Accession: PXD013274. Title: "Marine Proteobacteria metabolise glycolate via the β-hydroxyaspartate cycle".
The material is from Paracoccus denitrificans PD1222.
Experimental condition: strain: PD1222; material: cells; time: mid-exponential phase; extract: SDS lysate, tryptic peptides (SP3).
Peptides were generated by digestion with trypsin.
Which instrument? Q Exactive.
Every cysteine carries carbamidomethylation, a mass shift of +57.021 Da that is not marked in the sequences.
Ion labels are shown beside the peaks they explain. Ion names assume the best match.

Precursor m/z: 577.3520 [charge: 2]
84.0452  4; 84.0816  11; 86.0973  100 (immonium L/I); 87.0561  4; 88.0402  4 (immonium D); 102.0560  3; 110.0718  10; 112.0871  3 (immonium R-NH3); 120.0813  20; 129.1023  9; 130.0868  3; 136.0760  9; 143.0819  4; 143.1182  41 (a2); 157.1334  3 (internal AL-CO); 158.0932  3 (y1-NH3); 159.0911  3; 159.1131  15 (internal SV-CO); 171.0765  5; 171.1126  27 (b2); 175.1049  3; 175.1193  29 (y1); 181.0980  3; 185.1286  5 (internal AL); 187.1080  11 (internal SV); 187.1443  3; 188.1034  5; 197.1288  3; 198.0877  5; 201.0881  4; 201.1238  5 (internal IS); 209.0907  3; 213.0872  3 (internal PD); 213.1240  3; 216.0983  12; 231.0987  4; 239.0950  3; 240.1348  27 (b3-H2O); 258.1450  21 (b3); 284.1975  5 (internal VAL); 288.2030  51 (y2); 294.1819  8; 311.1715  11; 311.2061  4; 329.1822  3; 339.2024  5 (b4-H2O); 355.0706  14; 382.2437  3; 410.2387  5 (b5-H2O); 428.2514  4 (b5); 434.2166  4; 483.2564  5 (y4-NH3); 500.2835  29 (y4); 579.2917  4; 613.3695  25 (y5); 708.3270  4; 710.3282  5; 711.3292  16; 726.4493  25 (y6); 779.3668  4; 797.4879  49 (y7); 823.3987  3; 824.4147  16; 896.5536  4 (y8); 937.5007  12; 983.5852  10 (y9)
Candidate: GISVALLPDLR
How sure: 0.99
Also possible: none found
Calculated monoisotopic mass: 1152.6867 Da; Precursor mass error: +2.4 ppm; Share of listed intensity explained: 68%; From protein: Probable branched-chain-amino-acid aminotransferase (Pden_3425, A1B7K2); Location: 131-141; Measured neutral mass: 1152.689 Da